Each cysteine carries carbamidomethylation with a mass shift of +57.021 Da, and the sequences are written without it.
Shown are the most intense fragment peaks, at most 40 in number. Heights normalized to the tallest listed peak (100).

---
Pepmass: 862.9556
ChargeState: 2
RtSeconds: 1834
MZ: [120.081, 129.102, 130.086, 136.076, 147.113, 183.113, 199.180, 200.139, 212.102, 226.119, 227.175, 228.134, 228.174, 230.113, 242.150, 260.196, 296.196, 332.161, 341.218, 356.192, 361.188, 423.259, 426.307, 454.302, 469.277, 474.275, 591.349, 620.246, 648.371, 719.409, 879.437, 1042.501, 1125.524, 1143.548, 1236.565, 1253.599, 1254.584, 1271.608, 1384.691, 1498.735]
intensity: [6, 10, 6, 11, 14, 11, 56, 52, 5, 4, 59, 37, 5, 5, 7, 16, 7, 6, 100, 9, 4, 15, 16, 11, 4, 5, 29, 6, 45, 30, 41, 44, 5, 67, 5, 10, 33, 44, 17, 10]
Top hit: LLNIQTYCAGPAYLK, confident
Mods: only the fixed ones
Chemical formula: C79H125N19O22S
Theoretical neutral mass: 1723.8967 Da
Mass error: -0.0 ppm
Bond coverage: 12 of 14
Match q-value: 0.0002
Species: Homo sapiens
Measured neutral mass: 1723.897 Da
Peak assignments: y1 = 147.113, y2 = 260.196, y3 = 423.259, y5 = 591.349, y6 = 648.371, y7 = 719.409, y8 = 879.437, y9 = 1042.501, y10 = 1143.548, y11 = 1271.608, y12 = 1384.691, y13 = 1498.735, b2 = 227.175, b3 = 341.218, b4 = 454.302, y1-H2O = 129.102, y1-NH3 = 130.086, y11-H2O = 1253.599, y11-NH3 = 1254.584, a2 = 199.180, a4 = 426.307, internal LN-CO = 200.139, internal QT-H2O = 212.102, internal AGP = 226.119, internal LN = 228.134, internal QT = 230.113, internal IQ = 242.150, internal PAY = 332.161, internal NIQ = 356.192, internal LNIQ = 469.277, imm. Y = 136.076

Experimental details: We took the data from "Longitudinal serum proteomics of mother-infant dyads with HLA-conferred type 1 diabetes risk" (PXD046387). The sample was taken from Homo sapiens. Conditions of this sample: material: serum; clinical group: HLA-conferred type 1 diabetes risk. Cleaved with trypsin. How were the spectra acquired? On Q Exactive HF, using HCD.